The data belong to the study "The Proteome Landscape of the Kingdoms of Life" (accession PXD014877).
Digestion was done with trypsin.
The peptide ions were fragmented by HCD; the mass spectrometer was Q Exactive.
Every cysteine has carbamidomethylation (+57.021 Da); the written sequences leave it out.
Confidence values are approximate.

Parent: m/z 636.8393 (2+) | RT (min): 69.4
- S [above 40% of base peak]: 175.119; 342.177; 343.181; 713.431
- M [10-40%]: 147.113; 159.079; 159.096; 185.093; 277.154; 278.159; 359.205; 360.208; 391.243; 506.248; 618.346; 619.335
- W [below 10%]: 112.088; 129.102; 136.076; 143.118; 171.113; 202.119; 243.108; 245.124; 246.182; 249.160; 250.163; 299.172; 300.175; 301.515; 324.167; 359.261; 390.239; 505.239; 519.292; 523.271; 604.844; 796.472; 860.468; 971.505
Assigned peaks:
112.088 imm R-NH3
143.118 a2
171.113 b2
175.119 y1
300.175 y5-NH3^2
604.844 precursor-CH4SO^2
713.431 y6
796.472 y7-CH4SO
860.468 y7
971.505 y8-NH3
Sequence: VANQM(+15.99)PSLLQR - fairly high
PTMs: oxidation on M5; Calculated mass: 1271.6656 Da; Error: -1.2 ppm; Matched intensity: 24%; Order not shown by the fragments: V1-A2, N3-Q4, P6-Q10